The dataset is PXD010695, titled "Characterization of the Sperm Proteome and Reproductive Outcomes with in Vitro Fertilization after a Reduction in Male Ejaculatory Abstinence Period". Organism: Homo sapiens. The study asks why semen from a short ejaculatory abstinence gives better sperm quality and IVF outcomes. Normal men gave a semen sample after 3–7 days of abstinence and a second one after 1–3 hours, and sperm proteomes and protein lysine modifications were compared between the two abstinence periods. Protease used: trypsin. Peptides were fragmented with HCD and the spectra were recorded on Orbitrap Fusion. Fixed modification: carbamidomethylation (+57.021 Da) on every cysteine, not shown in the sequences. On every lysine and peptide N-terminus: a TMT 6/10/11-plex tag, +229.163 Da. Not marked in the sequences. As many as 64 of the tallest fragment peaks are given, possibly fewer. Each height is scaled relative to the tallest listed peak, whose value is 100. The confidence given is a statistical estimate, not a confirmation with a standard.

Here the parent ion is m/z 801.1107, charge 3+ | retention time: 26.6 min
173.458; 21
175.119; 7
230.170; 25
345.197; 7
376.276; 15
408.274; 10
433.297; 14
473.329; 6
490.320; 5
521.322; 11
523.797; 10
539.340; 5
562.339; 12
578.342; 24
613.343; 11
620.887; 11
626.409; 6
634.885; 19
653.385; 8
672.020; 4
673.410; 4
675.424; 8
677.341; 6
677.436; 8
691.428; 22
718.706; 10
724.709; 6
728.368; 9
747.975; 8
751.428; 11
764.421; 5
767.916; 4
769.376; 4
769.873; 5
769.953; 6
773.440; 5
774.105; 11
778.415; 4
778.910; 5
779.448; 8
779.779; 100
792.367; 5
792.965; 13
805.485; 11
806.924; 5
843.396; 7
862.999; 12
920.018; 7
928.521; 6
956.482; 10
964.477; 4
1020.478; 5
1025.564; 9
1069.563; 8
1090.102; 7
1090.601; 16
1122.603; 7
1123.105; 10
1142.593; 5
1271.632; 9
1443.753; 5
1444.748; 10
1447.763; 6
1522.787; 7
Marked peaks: 175.119 [y1]; 230.170 [intact tag]; 345.197 [b1]; 408.274 [b3++]; 521.322 [b5++]; 578.342 [b6++]; 613.343 [y5-CH4SO]; 634.885 [b7++]; 677.341 [y5]; 691.428 [b8++]; 728.368 [y6-CH4SO]; 747.975 [b9++]; 779.779 [precursor-CH4SO+++]; 792.367 [y6]; 805.485 [b10++]; 843.396 [y7-CH4SO]; 862.999 [b11++]; 920.018 [b12++]; 956.482 [y8-CH4SO]; 1020.478 [y8]; 1069.563 [y9-CH4SO]; 1522.787 [y13-CH4SO]
Sequence: DLKPENILLDDNM(+15.99)QIR
Probability: 99%
PTMs: oxidation on M13
Elemental formula: C98[13C]8H179N25[15N]2O33S
Bond coverage: 11 of 15
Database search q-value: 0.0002
Protein match: Phosphorylase b kinase gamma catalytic chain, liver/testis isoform (PHKG2, P15735)
Position in protein: 153-168
Precursor neutral mass: 2400.310 Da
Order not shown by the fragments: L2-K3, P4-E5, M13-I15